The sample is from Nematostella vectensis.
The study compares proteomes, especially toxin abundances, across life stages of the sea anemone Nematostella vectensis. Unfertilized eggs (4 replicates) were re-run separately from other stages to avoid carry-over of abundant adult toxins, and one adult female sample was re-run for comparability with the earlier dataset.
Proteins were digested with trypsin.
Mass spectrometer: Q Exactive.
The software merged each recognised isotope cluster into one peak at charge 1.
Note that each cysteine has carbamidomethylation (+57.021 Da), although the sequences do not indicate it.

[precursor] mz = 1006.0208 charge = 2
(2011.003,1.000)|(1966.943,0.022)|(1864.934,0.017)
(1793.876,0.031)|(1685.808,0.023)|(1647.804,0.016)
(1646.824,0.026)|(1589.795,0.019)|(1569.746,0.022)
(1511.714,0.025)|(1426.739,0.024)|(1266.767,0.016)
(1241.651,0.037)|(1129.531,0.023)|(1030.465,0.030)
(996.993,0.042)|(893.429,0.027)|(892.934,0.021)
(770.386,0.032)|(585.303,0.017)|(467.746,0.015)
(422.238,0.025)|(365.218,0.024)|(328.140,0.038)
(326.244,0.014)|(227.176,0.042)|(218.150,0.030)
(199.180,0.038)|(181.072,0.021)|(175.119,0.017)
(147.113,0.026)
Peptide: LIVWELTRDDANYGFAK (99%)
Modifications: none
Formula: C93H139N23O27
Monoisotopic mass: 2010.0211 Da
Error: +3.0 ppm
Share of listed intensity explained: 26%
Bond coverage: 8 of 16
Protein match: Small ribosomal subunit protein RACK1 (NEMVEDRAFT_v1g167953, A7S9A5)
Protein positions: 40-56
Observed mass: 2010.027 Da
Stretches of unproven order: W4-D10, A11-N12
Peak assignments:
147.11 y1
199.18 a2
218.15 y2
227.18 b2
326.24 b3
365.22 y3
422.24 y4
585.30 y5
770.39 y7
892.93 y15++
893.43 y15++ isotope
1241.65 b10
1426.74 b12
1589.80 b13
1646.82 b14
1793.88 b15
1864.93 b16